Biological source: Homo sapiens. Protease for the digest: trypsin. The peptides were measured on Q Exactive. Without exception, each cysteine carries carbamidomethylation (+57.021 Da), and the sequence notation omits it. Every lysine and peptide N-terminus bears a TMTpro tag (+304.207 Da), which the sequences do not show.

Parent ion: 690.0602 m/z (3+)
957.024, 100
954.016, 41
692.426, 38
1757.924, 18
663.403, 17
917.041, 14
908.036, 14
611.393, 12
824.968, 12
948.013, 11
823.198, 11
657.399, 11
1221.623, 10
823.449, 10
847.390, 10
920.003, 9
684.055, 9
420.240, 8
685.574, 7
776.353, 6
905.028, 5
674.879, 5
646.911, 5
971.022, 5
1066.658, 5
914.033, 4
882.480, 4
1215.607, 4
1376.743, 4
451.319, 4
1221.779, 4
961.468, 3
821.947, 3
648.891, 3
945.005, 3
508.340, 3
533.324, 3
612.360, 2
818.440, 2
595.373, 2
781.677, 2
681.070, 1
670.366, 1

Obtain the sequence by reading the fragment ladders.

Precursor record: m/z 690.0602 | charge 3+ | neutral mass 2067.159 Da.

y series from the C-terminal end, starting value H2O + H+ (19.018):
y1 451.319: +432.301 = K(+304.21)
y2 508.340: +57.021 = G
y3 595.373: +87.033 = S
y4 692.426: +97.053 = P
y6 1221.779: +529.353 = possibly K(+304.21) + P (order not shown)
Delta (MH+ - last y): 846.39 = a stretch that the mass alone does not identify

Start at 1.007 (a proton) and follow the b series from the N-terminus:
b1 420.240: +419.233 = D with the terminal +304.21
b2 533.324: +113.084 = L/I
b3 776.353: +243.029 = Y(+79.97)
b4 847.390: +71.037 = A
b6 1376.743: +529.353 = possibly K(+304.21) + P (order not shown)

From these steps alone: DLY(+79.97)A{529.353}PSGK. Any L could be I.

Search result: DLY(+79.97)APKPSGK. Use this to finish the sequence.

PK(+304.21) accounts for the 529.353 gap (calc. 529.355).
The peptide's calculated mass is 2067.159 Da.

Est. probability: 99%
Peak annotations:
* 451.319 = y1
* 508.340 = y2
* 595.373 = y3
* 692.426 = y4
* 1221.779 = y6
* 611.393 = y6(2+)
* 646.911 = y7(2+)
* 824.968 = y9(2+)
* 420.240 = b1
* 533.324 = b2
* 776.353 = b3
* 847.390 = b4
* 1376.743 = b6
* 657.399 = prec-98(3+)
* 684.055 = prec-18(3+)